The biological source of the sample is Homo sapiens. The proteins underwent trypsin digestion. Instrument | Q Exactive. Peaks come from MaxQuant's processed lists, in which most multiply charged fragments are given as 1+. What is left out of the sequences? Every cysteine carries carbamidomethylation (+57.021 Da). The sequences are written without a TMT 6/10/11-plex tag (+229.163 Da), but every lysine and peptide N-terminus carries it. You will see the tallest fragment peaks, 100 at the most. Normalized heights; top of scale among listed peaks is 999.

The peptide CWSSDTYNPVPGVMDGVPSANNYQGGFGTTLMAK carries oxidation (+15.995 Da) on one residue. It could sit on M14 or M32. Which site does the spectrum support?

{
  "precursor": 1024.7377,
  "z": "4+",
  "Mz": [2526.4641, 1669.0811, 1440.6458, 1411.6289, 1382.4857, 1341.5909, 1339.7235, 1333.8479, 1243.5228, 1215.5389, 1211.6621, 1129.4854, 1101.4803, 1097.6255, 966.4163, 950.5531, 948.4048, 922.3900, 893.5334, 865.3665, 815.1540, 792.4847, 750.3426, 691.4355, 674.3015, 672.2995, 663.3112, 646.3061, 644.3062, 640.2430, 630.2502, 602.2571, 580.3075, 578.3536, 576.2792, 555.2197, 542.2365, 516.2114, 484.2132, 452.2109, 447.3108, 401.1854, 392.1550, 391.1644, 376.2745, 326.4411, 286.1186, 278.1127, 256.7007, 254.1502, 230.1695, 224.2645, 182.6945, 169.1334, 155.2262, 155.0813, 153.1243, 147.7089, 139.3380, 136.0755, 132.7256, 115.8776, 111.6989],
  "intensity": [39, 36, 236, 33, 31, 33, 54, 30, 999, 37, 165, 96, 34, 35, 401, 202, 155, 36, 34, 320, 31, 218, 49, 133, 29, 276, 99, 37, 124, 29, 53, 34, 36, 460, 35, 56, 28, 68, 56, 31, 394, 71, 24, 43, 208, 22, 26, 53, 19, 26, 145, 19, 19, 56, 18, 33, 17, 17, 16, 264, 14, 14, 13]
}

Take y3 at 578.3536, y5 at 792.4847 and y7 at 950.5531: this evidence fits M14 and not M32. The modification is assigned to M14: CWSSDTYNPVPGVM[Oxidation]DGVPSANNYQGGFGTTLMAK.

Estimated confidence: good, 85%
Other possibilities: CWSSDTYNPVP[Oxidation]GVMDGVPSANNYQGGFGTTLMAK - speculative, 10%
Peaks accounted for (top candidate): {"136.08": "immonium Y", "155.08": "int. PG", "230.17": "cleaved tag", "254.15": "int. VPG", "278.11": "int. YN", "376.27": "y1", "392.16": "int. NNY", "401.19": "int. PGVM[Oxidation]", "447.31": "y2", "484.21": "int. PSANN", "516.21": "int. PGVM[Oxidation]D", "576.28": "b2", "578.35": "y3", "663.31": "b3", "691.44": "y4", "750.34": "b4", "792.48": "y5", "865.37": "b5", "893.53": "y6", "948.40": "b6-H2O", "950.55": "y7", "966.42": "b6", "1097.63": "y8", "1101.48": "a7", "1129.49": "b7", "1211.66": "y10", "1243.52": "b8", "1339.72": "y11"}